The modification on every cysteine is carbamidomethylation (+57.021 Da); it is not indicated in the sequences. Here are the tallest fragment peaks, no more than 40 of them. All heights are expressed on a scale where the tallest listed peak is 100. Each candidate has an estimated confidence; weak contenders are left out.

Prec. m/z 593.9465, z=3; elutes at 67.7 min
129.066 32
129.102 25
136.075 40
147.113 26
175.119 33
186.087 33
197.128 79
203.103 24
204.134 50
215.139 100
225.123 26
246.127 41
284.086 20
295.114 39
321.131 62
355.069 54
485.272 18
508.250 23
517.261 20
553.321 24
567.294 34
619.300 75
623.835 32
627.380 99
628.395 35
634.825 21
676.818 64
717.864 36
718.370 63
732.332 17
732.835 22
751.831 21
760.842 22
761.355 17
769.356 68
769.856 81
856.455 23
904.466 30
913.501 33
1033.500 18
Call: EIGQDGFEWQRTEGK
Posterior probability: 99%
Also possible: none found
Mods: none
Formula: C77H114N22O27
Calculated monoisotopic mass: 1778.8224 Da
Precursor error: -2.6 ppm
Intensity explained: 46%
Cleavages seen: 8 of 14
Measured neutral mass: 1778.818 Da
Residues the ladder does not order: E1-I2, G3-Q4, G6-F7, Q10-E13
Ion assignments: 129.102 y1-H2O+, 147.113 y1+, 204.134 y2+, 215.139 a2+, 225.123 b2-H2O+, 508.250 y8-H2O++, 517.261 y8++, 619.300 y10++, 676.818 y11++, 718.370 y6+, 732.332 y12-NH3++, 732.835 y12-NH3++ 13C, 760.842 y13-NH3++, 769.356 y13++, 769.856 y13++ 13C, 904.466 y7+, 1033.500 y8+

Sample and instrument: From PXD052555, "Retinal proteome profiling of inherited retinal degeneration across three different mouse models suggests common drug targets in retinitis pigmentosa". Sample source (organism): Mus musculus. Experimental condition: material: retina; genotype: Pde6b rd10 homozygous; health: retinitis pigmentosa model; time: postnatal day 38; setting: dark rearing to postnatal day 28, then cyclic light rearing for 9 days; sex: male. enzyme=trypsin. MS instrument: Q Exactive | fragmentation: HCD.